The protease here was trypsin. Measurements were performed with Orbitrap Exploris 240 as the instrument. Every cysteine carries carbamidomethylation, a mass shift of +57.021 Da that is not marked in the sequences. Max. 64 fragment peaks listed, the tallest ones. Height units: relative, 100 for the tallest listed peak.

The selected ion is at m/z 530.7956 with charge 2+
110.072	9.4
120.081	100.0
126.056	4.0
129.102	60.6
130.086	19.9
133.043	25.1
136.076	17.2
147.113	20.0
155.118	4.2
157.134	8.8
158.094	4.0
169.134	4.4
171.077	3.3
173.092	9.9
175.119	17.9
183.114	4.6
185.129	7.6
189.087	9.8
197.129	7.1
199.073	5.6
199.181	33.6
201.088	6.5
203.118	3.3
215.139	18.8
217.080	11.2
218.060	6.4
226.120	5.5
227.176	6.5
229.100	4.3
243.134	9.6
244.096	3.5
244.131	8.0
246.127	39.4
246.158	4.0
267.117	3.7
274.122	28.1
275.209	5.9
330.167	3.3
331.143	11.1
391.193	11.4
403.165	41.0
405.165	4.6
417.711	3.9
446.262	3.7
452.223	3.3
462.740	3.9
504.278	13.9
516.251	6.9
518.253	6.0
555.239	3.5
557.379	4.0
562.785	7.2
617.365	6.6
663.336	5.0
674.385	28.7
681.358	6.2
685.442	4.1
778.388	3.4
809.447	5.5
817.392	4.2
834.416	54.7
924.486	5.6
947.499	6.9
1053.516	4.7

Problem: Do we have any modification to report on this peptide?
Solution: None to report.

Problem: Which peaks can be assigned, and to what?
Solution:
175.12 → y1
391.19 → y3
504.28 → y4
617.37 → y5
674.39 → y6
834.42 → y7
417.71 → y7^2
947.50 → y8
227.18 → b2
158.09 → y1-NH3
244.13 → y4-NH3^2
817.39 → y7-NH3
199.18 → a2
330.17 → int(LSE)
331.14 → int(LCG)
133.04 → imm(C(cam))

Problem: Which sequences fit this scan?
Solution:
#1 LLCGLLSER, 99%
Likely co-fragmented peptide: CLELFSELAEDKENYKK/4 at m/z 529.76, with y1 147.11, b2 274.12, y2 275.21, b3 403.17, b4 516.25, y5 681.36, y7 924.49, y8 1053.52